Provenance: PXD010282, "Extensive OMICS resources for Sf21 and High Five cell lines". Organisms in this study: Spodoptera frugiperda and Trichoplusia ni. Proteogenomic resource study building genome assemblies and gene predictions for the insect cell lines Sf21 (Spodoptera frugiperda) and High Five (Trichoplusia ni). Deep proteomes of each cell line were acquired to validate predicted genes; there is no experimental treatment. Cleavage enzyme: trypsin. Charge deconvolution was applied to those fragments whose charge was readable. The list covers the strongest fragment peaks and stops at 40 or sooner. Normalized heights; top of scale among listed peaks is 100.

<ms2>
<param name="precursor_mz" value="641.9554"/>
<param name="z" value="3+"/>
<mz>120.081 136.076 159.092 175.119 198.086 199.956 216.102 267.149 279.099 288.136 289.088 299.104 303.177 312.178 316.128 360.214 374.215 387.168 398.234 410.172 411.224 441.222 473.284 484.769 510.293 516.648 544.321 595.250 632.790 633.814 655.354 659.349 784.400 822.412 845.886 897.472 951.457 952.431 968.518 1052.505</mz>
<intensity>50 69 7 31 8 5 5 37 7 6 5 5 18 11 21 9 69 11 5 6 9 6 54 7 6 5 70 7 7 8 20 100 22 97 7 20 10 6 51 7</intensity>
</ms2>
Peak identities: y1 +R (175.119), y2 +Q (303.177), y3 +A (374.215), y4 +V (473.284), y5 +A (544.321), y6 +D (659.349), y7 +Y (822.412), y8 +E (951.457), y9 +T (1052.505), b3 +FFD (410.172), b5 +AN (595.250), a2 (267.149), internal YD (279.099), F immonium (120.081), Y immonium (136.076)
Proposed peptide: FFDANYGGTEYDAVAQR
Match probability: 99%
Modified residues: none
Formula: C86H118N22O29
Error: +0.4 ppm
Share of listed intensity explained: 70%
Bond coverage: 11 of 16
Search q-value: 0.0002